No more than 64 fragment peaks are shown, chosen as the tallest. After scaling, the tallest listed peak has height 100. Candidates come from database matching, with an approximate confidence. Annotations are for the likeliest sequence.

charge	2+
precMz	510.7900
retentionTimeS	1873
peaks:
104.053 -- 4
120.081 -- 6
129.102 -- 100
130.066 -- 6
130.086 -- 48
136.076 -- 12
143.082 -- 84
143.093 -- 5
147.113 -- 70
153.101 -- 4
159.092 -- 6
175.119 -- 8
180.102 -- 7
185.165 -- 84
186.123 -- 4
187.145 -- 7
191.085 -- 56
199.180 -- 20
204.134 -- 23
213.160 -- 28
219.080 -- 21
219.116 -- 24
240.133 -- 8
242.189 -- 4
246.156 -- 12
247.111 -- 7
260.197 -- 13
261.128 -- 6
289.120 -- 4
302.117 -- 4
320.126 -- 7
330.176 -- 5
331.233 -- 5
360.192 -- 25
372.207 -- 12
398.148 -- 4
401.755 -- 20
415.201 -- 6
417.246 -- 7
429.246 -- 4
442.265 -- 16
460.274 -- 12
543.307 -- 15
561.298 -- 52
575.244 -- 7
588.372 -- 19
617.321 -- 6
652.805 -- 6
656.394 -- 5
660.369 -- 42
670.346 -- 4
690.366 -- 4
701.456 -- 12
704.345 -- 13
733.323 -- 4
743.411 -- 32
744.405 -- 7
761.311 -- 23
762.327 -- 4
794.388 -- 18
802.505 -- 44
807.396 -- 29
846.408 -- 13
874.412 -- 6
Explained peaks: 147.113 -> y_1 +K, 260.197 -> y_2 +I, 331.233 -> y_3 +A, 460.274 -> y_4 +E, 588.372 -> y_5 +K, 701.456 -> y_6 +L, 802.505 -> y_7 +T, 401.755 -> y_7++, 219.080 -> b_2 +SM, 320.126 -> b_3 +T, 561.298 -> b_5 +LK, 129.102 -> y_1-H2O, 130.086 -> y_1-NH3, 442.265 -> y_4-H2O, 302.117 -> b_3-H2O, 415.201 -> b_4-H2O, 191.085 -> a_2, 104.053 -> immonium M
First choice: SMTLKEAIK
Certainty: 99%
Runners-up: none
Calculated monoisotopic mass: 1019.5685 Da
Precursor mass error: -3.0 ppm
Explained intensity: 43%
Cleavages seen: 7 of 8
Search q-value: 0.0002
Protein: Proteasome subunit alpha type-5 (PSMA5, P28066)
Residues: 188-196
Neutral mass: 1019.565 Da
Residues whose order the peaks leave open: S1-M2

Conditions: Organism of origin: Homo sapiens. The sample: run type: fraction series; material: kidney cortex biopsy, pooled; fraction: gel slice 19. enzyme=trypsin. Instrument = Q Exactive HF.